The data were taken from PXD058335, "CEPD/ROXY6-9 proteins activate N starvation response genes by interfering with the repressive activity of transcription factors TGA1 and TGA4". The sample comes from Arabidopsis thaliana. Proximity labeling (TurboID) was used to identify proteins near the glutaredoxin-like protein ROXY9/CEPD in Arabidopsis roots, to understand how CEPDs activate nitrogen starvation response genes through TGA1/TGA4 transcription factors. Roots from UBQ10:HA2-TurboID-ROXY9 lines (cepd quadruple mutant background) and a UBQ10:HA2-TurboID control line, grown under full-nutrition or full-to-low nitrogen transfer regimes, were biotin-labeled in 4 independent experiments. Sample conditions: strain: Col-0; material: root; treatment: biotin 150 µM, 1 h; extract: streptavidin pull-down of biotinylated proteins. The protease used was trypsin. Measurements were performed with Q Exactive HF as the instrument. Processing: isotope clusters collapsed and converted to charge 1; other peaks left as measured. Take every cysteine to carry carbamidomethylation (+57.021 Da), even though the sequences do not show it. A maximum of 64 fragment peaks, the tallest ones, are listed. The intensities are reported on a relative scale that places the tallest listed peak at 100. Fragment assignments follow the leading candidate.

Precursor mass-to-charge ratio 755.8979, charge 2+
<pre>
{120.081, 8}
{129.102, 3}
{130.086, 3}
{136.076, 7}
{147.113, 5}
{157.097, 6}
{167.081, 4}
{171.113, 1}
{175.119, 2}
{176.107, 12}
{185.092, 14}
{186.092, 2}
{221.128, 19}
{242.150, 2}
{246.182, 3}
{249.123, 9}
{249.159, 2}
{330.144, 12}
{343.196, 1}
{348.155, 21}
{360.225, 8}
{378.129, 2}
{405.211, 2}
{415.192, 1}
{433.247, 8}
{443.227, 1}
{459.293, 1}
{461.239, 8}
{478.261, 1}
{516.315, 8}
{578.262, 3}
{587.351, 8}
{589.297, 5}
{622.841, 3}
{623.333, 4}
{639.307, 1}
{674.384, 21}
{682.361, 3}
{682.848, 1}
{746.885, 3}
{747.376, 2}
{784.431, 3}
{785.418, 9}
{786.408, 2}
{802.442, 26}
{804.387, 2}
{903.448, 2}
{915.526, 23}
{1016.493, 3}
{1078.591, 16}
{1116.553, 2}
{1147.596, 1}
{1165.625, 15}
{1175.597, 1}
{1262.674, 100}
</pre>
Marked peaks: 120.081 -> immonium F, 129.102 -> y1-H2O, 130.086 -> y1-NH3, 136.076 -> immonium Y, 147.113 -> y1, 157.097 -> int GV, 167.081 -> int PS-H2O, 185.092 -> int PS, 221.128 -> a2, 242.150 -> int IQ, 246.182 -> y2, 249.123 -> b2, 330.144 -> int PSY-H2O, 343.196 -> y3-NH3, 348.155 -> int PSY, 360.225 -> y3, 405.211 -> int YIQ, 459.293 -> y4, 461.239 -> int PSYI, 516.315 -> y5, 578.262 -> b5-H2O, 587.351 -> y6, 589.297 -> int PSYIQ, 622.841 -> y12-H2O 2+, 623.333 -> y12-NH3 2+, 674.384 -> y7, 682.361 -> y13 2+, 784.431 -> y8-H2O, 785.418 -> y8-NH3, 802.442 -> y8, 915.526 -> y9, 1078.591 -> y10, 1165.625 -> y11, 1262.674 -> y12
Sequence: FTPSYIQSAGVNVK 0.99
PTMs: none
Intensity explained: 88%
Backbone bonds with an ion: 13 of 13
Source protein: Phosphoenolpyruvate/phosphate translocator 1, chloroplastic (PPT1, Q8RXN3)
Order taken from the database: none